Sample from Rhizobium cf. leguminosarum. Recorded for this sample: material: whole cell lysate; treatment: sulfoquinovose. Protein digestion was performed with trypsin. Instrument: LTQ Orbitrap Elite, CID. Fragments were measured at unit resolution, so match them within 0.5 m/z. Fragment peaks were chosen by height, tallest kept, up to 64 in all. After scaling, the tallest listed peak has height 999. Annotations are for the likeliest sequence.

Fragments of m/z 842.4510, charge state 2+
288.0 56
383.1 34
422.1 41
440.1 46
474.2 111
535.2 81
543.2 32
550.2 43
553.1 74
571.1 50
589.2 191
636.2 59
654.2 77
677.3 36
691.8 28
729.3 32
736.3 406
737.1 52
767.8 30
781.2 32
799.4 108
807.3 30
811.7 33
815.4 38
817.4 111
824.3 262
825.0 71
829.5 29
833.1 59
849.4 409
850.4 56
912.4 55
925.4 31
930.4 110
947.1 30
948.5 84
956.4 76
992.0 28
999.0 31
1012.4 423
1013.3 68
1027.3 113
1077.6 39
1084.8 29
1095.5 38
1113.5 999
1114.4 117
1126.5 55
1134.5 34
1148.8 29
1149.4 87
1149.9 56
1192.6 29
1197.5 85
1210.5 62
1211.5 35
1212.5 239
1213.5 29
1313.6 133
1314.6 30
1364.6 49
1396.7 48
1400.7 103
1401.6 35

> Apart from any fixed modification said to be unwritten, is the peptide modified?
None to report.

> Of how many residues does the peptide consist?
Length: 15 residues.

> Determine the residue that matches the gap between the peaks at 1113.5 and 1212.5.
A residue mass of 99.1, that of valine (V), matches the observed gap of 99.0.

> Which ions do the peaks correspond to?
y2 +IR 288.0
y4 +GE 474.2
y5 +D 589.2
y6 +F 736.3
y7 +L 849.4
y8 +Y 1012.4
y9 +T 1113.5
y10 +V 1212.5
y11 +T 1313.6
y12 +S 1400.7
b9 948.5
b11 +FD 1210.5
b13 +GE 1396.7
b7-H2O 654.2
b8-H2O 817.4
b9-H2O 930.4
b10-H2O 1077.6
b11-H2O 1192.6
a6 543.2
y6 isotope 737.1
y7 isotope 850.4
y8 isotope 1013.3
y9 isotope 1114.4
b11 isotope 1211.5
y10 isotope 1213.5
y11 isotope 1314.6
y12 isotope 1401.6

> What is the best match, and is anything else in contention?
1. IGLSTVTYLFDGEIR (confidence 0.99)

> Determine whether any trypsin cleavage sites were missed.
No missed cleavages.

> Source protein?
Pirin family protein (GGE16_000725, A0AAE2MGC1, Rhizobium leguminosarum), residues 76 to 90 (not unique: other genes encoding it, 17).

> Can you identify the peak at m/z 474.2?
The ion at m/z 474.2 is y4, corresponding to the last 4 residues (GEIR), charge 1+.

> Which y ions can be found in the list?
y2, y4, y5, y6, y7, y8, y9, y10, y11 and y12.